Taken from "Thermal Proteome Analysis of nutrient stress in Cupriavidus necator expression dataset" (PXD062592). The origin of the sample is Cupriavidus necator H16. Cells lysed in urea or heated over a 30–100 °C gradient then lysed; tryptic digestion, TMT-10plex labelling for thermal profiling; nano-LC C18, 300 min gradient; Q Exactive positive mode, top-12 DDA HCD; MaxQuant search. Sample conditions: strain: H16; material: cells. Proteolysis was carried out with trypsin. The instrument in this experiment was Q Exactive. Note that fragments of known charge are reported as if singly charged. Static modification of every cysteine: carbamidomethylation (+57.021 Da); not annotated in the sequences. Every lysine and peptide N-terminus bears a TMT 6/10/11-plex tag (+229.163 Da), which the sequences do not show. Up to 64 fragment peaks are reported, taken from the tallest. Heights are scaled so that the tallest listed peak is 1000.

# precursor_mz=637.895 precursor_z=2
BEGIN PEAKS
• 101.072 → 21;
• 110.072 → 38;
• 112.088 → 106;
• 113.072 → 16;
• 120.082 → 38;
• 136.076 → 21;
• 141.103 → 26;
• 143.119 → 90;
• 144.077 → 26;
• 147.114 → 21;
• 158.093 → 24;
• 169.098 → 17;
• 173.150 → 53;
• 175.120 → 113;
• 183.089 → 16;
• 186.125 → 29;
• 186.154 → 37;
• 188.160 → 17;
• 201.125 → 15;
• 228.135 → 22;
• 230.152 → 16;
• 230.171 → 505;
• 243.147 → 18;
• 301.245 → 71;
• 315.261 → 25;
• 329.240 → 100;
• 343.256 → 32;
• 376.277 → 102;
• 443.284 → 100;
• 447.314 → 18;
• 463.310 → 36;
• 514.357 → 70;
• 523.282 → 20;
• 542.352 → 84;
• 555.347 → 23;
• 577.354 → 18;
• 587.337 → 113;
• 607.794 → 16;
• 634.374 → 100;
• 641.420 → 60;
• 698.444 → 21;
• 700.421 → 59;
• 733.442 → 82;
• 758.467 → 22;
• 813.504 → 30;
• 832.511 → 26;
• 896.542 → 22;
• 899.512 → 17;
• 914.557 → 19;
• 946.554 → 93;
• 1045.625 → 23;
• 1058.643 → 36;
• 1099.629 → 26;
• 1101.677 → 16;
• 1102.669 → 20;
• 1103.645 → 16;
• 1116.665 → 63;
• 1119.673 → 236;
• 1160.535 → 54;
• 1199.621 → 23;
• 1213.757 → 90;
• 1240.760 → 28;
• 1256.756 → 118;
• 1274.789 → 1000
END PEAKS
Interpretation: VNVVGNSK - 99%
Molecular formula: C50[13C]8H101N13[15N]2O16
Theoretical neutral mass: 1273.7760 Da
Share of listed intensity explained: 56%
Cleavages seen: 7 of 7
Source protein: Outer membrane protein assembly factor BamA (bamA, Q0KA24)
Organism: Cupriavidus necator
Observed mass: 1273.775 Da
Annotated peaks: precursor (1274.789) | intact tag (230.171) | y1 (376.277) | y4 (634.374) | b2 (443.284) | b1 (329.240) | y7 (946.554) | b3 (542.352) | y5 (733.442) | a1 (301.245) | a3 (514.357) | b4 (641.420) | y2 (463.310) | y6 (832.511) | b5 (698.444) | y3 (577.354) | b7 (899.512)